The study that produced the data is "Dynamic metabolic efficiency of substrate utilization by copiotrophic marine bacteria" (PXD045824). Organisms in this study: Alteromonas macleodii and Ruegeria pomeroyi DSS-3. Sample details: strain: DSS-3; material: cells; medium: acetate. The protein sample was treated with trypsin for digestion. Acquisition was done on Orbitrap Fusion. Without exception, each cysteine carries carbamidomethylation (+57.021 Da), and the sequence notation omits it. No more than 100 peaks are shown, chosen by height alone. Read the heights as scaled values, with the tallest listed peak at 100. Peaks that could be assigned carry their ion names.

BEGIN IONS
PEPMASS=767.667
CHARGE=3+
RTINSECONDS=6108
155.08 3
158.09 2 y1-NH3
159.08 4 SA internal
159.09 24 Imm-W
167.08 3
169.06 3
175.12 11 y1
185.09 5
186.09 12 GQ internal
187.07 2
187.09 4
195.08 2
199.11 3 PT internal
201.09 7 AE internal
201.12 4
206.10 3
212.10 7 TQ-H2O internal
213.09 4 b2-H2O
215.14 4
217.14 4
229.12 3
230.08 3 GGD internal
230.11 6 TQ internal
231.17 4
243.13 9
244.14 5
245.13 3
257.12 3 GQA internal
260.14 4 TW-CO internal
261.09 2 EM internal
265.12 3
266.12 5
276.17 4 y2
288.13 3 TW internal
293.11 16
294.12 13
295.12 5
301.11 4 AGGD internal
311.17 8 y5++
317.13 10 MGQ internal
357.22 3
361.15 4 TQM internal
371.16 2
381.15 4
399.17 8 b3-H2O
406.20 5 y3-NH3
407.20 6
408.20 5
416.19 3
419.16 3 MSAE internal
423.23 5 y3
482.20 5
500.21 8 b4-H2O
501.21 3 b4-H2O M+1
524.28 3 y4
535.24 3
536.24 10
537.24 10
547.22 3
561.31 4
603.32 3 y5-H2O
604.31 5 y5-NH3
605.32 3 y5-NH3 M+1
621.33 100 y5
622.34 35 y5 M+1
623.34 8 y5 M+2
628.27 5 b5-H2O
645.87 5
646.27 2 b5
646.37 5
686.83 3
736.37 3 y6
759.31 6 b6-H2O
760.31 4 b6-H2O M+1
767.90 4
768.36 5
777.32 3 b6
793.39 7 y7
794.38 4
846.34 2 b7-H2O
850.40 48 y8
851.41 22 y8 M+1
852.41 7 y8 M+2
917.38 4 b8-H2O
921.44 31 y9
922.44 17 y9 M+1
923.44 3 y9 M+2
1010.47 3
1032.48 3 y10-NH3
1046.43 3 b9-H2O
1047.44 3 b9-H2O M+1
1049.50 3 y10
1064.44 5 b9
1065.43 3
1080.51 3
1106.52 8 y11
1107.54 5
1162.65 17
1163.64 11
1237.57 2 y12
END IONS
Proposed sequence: ETWTQMSAEMGQAGGDPTFTR
Confidence: very high
Lower-ranked matches: n/a
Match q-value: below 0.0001 | Protein match: Phosphoglycerate mutase family protein (SPO0523, Q5LW20) | Organism: Ruegeria pomeroyi | Observed mass: 2299.979 Da